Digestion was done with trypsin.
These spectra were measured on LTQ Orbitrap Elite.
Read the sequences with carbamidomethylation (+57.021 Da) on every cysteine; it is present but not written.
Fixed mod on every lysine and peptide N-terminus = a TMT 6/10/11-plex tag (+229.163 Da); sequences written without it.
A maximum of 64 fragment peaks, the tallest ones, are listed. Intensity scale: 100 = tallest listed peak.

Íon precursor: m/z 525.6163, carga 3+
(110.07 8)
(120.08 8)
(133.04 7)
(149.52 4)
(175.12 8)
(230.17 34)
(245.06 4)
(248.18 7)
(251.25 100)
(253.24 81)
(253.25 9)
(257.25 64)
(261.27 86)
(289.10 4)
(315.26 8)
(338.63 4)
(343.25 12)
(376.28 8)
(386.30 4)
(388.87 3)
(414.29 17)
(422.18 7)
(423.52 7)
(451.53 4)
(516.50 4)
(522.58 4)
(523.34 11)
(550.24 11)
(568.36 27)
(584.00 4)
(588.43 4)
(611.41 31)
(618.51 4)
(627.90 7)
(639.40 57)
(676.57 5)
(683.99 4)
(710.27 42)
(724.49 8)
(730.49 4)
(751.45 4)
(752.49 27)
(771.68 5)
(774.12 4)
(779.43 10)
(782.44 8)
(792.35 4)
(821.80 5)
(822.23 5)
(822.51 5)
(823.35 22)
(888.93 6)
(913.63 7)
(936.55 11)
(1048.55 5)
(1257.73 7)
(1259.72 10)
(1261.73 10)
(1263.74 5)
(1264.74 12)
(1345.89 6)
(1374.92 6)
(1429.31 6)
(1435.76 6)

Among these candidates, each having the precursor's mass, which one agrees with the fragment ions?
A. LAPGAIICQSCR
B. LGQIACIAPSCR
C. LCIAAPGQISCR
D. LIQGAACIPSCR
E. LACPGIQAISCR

The answer is A.

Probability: 99%
Marked peaks:
175.12	y_1
422.18	y_3
550.24	y_4
710.27	y_5
823.35	y_6
343.25	b_1
414.29	b_2
568.36	b_4
639.40	b_5
752.49	b_6
315.26	a_1
386.30	a_2
611.41	a_5
724.49	a_6
133.04	Imm-C(cam)
230.17	intact tag